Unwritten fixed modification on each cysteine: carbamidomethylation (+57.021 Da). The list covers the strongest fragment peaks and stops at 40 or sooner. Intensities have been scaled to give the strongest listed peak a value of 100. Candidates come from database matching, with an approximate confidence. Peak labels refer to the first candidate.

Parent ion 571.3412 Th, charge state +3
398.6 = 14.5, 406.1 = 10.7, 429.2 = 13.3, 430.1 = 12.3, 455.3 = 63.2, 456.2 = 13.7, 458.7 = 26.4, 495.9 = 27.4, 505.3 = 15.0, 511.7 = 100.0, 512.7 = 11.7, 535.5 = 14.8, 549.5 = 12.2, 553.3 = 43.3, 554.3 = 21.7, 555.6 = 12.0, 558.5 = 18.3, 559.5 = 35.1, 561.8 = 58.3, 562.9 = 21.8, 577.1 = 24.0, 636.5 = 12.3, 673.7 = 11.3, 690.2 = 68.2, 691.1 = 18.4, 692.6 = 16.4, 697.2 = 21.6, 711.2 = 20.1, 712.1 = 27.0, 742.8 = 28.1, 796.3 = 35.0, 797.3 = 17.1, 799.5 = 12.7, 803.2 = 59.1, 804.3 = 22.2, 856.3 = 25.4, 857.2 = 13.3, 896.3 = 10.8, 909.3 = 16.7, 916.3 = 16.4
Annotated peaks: [(398.6, "b9++"), (455.3, "b10++"), (458.7, "y8++"), (511.7, "b11++"), (577.1, "y5+"), (690.2, "y6+"), (691.1, "y6+ isotope"), (697.2, "b8+"), (796.3, "b9+"), (797.3, "b9+ isotope"), (803.2, "y7+"), (804.3, "y7+ isotope"), (909.3, "b10+"), (916.3, "y8+")]
Best candidate: KGGLNVGAVLILPEGFK (highly likely)
Monoisotopic mass: 1711.0032 Da; Precursor error: -0.9 ppm; Matched intensity: 49%; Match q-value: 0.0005; Neutral mass: 1711.002 Da

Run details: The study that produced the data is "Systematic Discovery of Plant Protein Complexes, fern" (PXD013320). organism=Ceratopteris richardii. Conditions of this sample: run type: fraction series; material: frond extract; extract: native extract, size exclusion chromatography. Digestion enzyme: trypsin. Measured on Orbitrap Fusion. Fragment tolerance: 0.5 m/z.